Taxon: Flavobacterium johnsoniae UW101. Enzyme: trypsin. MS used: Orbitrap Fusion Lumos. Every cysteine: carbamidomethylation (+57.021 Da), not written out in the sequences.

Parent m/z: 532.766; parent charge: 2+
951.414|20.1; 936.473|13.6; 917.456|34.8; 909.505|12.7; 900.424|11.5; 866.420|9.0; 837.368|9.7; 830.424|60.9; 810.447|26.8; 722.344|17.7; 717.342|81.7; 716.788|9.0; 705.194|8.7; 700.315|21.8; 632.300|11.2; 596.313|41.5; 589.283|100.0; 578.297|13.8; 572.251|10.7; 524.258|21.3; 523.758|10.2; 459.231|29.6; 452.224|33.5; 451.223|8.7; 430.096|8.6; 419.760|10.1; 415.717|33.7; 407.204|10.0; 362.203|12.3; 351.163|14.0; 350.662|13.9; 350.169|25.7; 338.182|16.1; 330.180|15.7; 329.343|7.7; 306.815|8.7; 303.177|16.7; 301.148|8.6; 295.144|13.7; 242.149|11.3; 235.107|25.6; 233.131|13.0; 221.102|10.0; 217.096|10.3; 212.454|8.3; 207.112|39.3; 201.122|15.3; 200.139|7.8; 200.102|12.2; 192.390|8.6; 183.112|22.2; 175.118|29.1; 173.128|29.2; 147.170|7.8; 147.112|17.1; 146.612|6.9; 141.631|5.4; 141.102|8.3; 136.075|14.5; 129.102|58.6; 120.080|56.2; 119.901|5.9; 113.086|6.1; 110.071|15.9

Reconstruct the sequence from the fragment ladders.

The neutral mass of the precursor (m/z 532.766, 2+) is 1063.517 Da.

y ions in order from the C-terminus, measured from water plus a proton (19.018):
y1 175.118: +156.100 = R
y2 338.182: +163.064 = Y
y3 452.224: +114.042 = N
y4 589.283: +137.059 = H
y5 717.342: +128.059 = Q
y6 830.424: +113.082 = L/I
y7 917.456: +87.032 = S
Subtract the last y ion from the whole peptide (MH+): 147.07 = F

The matched sequence, FSLQHNYR, has a theoretical mass of 1063.520 Da. The mass differences alone cannot distinguish L from I.

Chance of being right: 99%
Fragment matches: 175.118 y1, 338.182 y2, 452.224 y3, 589.283 y4, 295.144 y4++, 717.342 y5, 830.424 y6, 415.717 y6++, 917.456 y7, 459.231 y7++, 235.107 b2, 572.251 y4-NH3, 700.315 y5-NH3, 350.662 y5-NH3++, 407.204 y6-NH3++, 900.424 y7-NH3, 217.096 b2-H2O, 330.180 b3-H2O, 207.112 a2, 523.758 parent-H2O++, 524.258 parent-NH3++, 173.128 internal-SL-CO, 183.112 internal-SL-H2O, 201.122 internal-SL, 242.149 internal-LQ, 110.071 immonium H, 120.080 immonium F, 136.075 immonium Y